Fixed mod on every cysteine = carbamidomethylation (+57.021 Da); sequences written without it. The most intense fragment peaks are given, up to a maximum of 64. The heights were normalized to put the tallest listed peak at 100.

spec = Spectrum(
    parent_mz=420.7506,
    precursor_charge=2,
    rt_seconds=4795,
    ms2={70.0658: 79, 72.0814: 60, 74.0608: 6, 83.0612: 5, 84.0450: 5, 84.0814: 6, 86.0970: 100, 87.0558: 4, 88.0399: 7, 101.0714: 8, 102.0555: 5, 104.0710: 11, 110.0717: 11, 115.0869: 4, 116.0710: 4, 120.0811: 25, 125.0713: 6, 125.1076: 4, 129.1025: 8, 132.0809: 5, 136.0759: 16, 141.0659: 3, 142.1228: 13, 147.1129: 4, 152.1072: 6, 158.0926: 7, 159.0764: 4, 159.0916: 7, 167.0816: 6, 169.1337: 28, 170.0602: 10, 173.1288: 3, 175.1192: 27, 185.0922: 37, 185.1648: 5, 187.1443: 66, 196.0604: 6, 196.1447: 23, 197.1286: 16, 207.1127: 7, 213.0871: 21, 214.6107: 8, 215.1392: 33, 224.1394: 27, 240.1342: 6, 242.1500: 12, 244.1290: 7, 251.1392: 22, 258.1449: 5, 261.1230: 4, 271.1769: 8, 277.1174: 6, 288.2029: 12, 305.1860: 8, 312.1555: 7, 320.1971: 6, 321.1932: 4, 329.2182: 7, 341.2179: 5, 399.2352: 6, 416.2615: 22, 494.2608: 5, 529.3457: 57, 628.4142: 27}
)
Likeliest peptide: DPVLQIR (98%)
Modifications: none
Elemental formula: C37H65N11O11
Calculated mass: 839.4865 Da
Bond coverage: 5 of 6
Neutral mass: 839.487 Da
Peptide ends: one end was not made by the enzyme
Residues whose order the peaks leave open: D1-P2
Annotation: 70.0658 Imm-P, 72.0814 Imm-V, 84.0450 Imm-Q-NH3, 86.0970 Imm-L/I, 88.0399 a1, 101.0714 Imm-Q, 158.0926 y1-NH3, 169.1337 internal PV-CO, 175.1192 y1, 185.0922 a2, 197.1286 internal PV, 213.0871 b2, 242.1500 internal LQ, 271.1769 y2-NH3, 288.2029 y2, 312.1555 b3, 341.2179 internal VLQ, 399.2352 y3-NH3, 416.2615 y3, 529.3457 y4, 628.4142 y5

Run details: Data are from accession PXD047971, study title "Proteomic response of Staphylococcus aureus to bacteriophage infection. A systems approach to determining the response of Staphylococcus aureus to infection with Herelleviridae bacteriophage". In terms of species, the sample is from Staphylococcus aureus. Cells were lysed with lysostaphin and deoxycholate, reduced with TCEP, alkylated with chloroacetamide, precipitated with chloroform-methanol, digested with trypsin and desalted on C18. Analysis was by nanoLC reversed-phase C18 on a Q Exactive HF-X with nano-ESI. Sample details: strain: SA191REV (sequence type 239); material: cells; medium: LB. Protease used: trypsin.